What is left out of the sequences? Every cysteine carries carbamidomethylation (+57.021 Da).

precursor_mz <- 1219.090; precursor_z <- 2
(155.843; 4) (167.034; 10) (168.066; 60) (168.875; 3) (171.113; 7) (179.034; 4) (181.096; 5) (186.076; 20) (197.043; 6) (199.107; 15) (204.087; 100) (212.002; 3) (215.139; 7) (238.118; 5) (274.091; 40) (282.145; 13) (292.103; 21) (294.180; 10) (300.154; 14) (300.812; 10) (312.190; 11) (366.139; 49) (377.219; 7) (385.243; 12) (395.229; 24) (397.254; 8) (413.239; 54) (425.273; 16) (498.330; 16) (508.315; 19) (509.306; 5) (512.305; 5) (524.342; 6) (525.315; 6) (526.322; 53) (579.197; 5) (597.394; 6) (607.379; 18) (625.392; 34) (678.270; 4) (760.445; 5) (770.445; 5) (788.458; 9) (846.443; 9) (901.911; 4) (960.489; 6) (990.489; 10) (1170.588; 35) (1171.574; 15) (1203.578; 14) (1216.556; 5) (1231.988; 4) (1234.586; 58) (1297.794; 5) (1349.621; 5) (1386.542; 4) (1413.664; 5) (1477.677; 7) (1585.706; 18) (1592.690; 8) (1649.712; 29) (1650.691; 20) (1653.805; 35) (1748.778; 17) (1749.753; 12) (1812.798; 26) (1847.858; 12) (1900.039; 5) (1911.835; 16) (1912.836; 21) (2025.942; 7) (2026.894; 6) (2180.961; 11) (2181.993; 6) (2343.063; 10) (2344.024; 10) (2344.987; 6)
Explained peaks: 397.254 y3 | 525.315 y4 | 846.443 y7 | 990.489 y9 | 1234.586 y11 | 1349.621 y12 | 1477.677 y13 | 1592.690 y14 | 1649.712 y15 | 1812.798 y16 | 1911.835 y17 | 199.107 b2 | 300.154 b3 | 413.239 b4 | 526.322 b5 | 625.392 b6 | 788.458 b7 | 960.489 b9 | 1203.578 b11 | 1912.836 b18 | 1170.588 y11-CH4SO | 1216.556 y11-H2O | 1413.664 y13-CH4SO | 1847.858 y17-CH4SO | 181.096 b2-H2O | 282.145 b3-H2O | 395.229 b4-H2O | 508.315 b5-H2O | 607.379 b6-H2O | 770.445 b7-H2O | 1748.778 b17-NH3 | 171.113 a2 | 385.243 a4 | 498.330 a5 | 597.394 a6 | 215.139 TL internal | 294.180 PTL-H2O internal | 312.190 PTL internal | 425.273 PTLI internal | 524.342 PTLIV internal
Rank 1: TPTLIVYGDQDPM[Oxidation]GSSSFQHLK - very strong
PTMs: oxidation on M13
Chemical formula: C107H165N27O36S
Theoretical neutral mass: 2436.1631 Da
Bonds covered: 14 of 21
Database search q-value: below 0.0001
Precursor neutral mass: 2436.165 Da
Order not fixed by the main ion series: T1-P2, P12-M13, G14-S15, S16-F18, H20-K22

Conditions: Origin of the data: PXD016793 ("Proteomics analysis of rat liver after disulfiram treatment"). Organism: Rattus norvegicus. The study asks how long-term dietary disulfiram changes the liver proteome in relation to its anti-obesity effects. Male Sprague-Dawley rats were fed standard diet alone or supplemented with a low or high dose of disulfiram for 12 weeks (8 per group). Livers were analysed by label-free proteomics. Sample conditions: strain: Sprague-Dawley; material: liver; treatment: disulfiram; dose: 100 mg/kg body weight; medium: standard diet; time: 12 weeks. Peptides were generated by digestion with trypsin. The spectra come from Q Exactive, and fragmentation was by HCD.